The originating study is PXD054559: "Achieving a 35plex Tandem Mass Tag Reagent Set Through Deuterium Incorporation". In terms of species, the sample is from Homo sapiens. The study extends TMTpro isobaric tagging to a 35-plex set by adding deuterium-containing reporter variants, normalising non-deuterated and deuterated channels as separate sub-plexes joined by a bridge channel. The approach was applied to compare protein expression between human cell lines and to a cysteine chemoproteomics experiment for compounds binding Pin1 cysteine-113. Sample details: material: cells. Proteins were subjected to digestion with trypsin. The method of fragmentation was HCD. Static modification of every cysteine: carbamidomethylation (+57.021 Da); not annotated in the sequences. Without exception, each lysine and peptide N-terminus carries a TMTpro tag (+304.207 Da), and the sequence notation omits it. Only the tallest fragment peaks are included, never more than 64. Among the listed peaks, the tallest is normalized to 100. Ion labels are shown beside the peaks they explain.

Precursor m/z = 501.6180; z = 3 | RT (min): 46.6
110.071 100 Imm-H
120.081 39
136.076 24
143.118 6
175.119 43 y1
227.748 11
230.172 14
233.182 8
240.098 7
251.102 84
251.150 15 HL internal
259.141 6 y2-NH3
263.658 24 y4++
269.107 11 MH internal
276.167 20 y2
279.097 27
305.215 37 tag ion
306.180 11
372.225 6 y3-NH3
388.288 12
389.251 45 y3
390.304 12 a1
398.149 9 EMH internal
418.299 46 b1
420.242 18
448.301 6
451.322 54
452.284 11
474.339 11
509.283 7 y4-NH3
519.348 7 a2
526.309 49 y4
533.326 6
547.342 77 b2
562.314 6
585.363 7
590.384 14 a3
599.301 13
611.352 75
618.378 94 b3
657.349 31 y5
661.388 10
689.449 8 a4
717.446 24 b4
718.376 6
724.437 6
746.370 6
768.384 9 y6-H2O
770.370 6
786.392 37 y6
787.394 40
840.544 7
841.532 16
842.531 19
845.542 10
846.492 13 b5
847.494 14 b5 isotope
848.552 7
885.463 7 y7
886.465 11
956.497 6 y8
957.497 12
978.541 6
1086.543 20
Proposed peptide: IEAVEMHLTR
Estimated confidence: confident, 99%
Modified residues: only the fixed ones; Calculated mass: 1501.8247 Da; Precursor mass error: +4.9 ppm; Explained intensity: 55%; Bond coverage: 9 of 9; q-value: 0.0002; Protein: General transcription factor 3C polypeptide 4 (GTF3C4, Q9UKN8); Protein's organism: Homo sapiens; Residues whose order the peaks leave open: none